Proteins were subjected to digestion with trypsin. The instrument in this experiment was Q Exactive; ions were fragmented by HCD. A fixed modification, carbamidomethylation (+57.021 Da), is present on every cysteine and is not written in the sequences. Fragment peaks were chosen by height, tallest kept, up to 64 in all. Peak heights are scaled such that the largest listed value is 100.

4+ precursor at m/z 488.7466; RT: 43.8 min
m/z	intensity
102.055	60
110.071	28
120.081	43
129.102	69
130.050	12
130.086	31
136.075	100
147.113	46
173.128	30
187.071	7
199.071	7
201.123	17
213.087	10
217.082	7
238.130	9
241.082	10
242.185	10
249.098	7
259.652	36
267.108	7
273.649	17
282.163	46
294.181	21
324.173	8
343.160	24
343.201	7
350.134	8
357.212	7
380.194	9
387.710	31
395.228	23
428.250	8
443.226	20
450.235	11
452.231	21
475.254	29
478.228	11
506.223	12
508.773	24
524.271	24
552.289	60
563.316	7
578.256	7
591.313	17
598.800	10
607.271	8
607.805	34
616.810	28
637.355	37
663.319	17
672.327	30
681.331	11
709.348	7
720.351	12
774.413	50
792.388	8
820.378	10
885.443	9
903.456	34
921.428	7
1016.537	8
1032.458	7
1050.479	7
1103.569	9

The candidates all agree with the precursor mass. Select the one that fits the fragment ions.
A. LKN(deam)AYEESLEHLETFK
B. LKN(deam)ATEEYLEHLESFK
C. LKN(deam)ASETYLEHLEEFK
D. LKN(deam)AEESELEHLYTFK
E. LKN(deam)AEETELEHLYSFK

LKN(deam)AYEESLEHLETFK, option A.

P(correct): 99%
Assignments:
mz,ion
147.113,y1 +K
294.181,y2 +F
395.228,y3 +T
524.271,y4 +E
637.355,y5 +L
774.413,y6 +H
387.710,y6 2+
903.456,y7 +E
452.231,y7 2+
1016.537,y8 +L
508.773,y8 2+
1103.569,y9 +S
552.289,y9 2+
616.810,y10 2+ +E
681.331,y11 2+ +E
242.185,b2 +LK
357.212,b3 +N(deam)
428.250,b4 +A
591.313,b5 +Y
720.351,b6 +E
129.102,y1-H2O
130.086,y1-NH3
885.443,y7-H2O
443.226,y7-H2O 2+
607.805,y10-H2O 2+
672.327,y11-H2O 2+
563.316,a5
173.128,internal-SL-CO
187.071,internal-N(deam)A
199.071,internal-ES-H2O
201.123,internal-SL
217.082,internal-ES
249.098,internal-EH-H2O
267.108,internal-EH
350.134,internal-N(deam)AY
380.194,internal-LEH
478.228,internal-KN(deam)AY
102.055,immonium E
110.071,immonium H
120.081,immonium F
136.075,immonium Y